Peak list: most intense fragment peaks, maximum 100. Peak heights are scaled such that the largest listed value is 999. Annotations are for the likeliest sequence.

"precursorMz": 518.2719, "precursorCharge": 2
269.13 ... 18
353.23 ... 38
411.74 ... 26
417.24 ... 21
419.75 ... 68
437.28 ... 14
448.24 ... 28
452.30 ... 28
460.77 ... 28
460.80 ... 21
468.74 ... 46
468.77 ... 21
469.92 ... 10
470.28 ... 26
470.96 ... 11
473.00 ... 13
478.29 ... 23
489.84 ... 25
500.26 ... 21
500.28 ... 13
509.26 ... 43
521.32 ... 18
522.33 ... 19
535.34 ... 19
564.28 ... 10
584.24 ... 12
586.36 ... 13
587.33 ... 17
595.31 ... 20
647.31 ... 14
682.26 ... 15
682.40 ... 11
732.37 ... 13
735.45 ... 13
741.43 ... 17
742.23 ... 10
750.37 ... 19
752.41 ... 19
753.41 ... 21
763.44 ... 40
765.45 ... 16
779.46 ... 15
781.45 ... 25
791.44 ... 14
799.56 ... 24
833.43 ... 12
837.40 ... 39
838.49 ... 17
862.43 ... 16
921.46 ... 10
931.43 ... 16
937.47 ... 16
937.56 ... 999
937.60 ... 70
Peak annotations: 417.24 is y3 +LER, 584.24 is y4 +S[Phospho], 468.74 is y7++ +PRV, 353.23 is b3 +VPR, 452.30 is b4 +V, 732.37 is b6 +S[Phospho]L, 741.43 is y6-H3PO4, 838.49 is y7-H3PO4, 419.75 is y7-H3PO4++, 521.32 is b5-H3PO4, 763.44 is b7-H3PO4, 509.26 is prec-H2O++
Assignment: VPRVS[Phospho]LER
Conf.: near certain
Error: +1.8 ppm; Matched intensity: 17%; Backbone bonds with an ion: 5 of 7; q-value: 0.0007

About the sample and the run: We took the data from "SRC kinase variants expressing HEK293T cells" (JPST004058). Sample: Homo sapiens. Cleavage enzyme: trypsin.